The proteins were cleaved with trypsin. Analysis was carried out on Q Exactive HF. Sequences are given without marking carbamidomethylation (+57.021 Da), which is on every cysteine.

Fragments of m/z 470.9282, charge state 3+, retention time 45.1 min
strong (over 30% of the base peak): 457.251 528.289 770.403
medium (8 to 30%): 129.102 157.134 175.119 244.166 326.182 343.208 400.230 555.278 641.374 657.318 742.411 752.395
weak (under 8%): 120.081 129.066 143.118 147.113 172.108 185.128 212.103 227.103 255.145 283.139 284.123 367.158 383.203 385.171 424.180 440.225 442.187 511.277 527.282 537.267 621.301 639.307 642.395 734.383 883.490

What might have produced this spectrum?
* KSPEGTGIIAGGPAR	firm

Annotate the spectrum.
y1 = 175.12; y3 = 343.21; y3++ = 172.11; y4 = 400.23; y5 = 457.25; y6 = 528.29; y7 = 641.37; b7 = 657.32; b8 = 770.40; b9 = 883.49; y3-NH3 = 326.18; y4-NH3 = 383.20; y5-NH3 = 440.23; b7-H2O = 639.31; b8-H2O = 752.40; a8 = 742.41; internal AG = 129.07; internal IA-CO = 157.13; internal IA = 185.13; internal GGP = 212.10; internal PE = 227.10; internal AGGP = 283.14; internal PEG = 284.12; internal PEGT = 385.17; internal PEGTGI = 555.28

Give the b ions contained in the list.
b7, b8 and b9.

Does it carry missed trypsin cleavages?
It contains 1, located after K1.

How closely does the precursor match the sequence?
Using the theoretical m/z of 470.9282, one obtains an error of +0.1 ppm.

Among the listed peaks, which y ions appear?
y1, y3, y4, y5, y6 and y7.